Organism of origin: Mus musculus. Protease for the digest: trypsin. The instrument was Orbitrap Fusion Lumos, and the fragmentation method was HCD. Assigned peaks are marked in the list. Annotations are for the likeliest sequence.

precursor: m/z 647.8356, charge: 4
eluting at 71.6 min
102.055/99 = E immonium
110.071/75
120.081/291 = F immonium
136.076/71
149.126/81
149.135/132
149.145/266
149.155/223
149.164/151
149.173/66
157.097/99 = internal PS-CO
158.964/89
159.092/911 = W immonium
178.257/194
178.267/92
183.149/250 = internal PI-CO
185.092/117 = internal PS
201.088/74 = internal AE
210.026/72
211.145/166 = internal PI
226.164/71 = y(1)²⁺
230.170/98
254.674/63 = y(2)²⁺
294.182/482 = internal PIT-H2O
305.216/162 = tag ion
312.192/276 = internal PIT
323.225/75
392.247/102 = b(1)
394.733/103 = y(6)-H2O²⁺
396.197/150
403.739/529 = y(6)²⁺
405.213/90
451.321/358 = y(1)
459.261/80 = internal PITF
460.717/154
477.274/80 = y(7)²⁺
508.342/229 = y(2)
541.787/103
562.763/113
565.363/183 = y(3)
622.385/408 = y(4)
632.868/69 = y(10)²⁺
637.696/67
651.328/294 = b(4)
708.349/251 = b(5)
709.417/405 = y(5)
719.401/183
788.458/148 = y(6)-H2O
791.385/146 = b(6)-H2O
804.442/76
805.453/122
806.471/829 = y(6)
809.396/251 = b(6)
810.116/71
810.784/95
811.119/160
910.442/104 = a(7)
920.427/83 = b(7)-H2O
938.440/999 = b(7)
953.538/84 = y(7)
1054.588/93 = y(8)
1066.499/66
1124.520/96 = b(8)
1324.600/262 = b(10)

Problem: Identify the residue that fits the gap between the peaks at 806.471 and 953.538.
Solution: The gap is 147.067, which matches phenylalanine (F), residue mass 147.068.

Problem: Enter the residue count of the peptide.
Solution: Length: 20 residues.

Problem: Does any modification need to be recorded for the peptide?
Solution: Yes. The peptide carries the following: a TMTpro tag on the N-terminus and a TMTpro tag on K20.

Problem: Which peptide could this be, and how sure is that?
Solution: [+304.2071]-SSGDGTEWAEPITFPSGGGK[+304.2071] (99%)